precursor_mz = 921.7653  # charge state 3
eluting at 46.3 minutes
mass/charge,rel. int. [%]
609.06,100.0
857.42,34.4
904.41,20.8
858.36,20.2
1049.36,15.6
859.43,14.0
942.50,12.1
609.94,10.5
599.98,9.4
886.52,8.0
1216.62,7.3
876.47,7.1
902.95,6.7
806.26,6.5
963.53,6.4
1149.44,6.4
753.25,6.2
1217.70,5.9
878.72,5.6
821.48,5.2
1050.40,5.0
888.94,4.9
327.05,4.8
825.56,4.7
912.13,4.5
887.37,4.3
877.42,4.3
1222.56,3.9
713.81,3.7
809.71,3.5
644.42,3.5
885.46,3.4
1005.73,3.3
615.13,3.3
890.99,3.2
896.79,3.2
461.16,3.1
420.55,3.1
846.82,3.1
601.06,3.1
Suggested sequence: NVGKLDAEDPDVGTGM(ox)VGAPAC(cam)GDVM(ox)R (confidence 60%); else anything else (confidence 40%)
Fragment ions: 461.16 y8++ | 753.25 y6 | 806.26 y7-H2O | 857.42 b17++ | 886.52 b18++ | 904.41 y8-NH3 | 942.50 b9 | 1049.36 y10 | 1050.40 y10 isotope

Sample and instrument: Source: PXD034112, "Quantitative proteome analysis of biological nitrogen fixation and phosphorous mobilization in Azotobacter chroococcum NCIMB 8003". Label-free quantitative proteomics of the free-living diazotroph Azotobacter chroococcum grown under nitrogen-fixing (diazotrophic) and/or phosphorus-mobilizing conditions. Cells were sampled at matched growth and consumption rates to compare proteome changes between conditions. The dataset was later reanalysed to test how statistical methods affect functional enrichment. Sample conditions: organism: Azotobacter chroococcum; strain: NCIMB 8003; material: cells. Digestion enzyme: trypsin. The instrument in this experiment was Orbitrap Fusion; ions were fragmented by CID. MS2 resolution: low (0.5 m/z tolerance).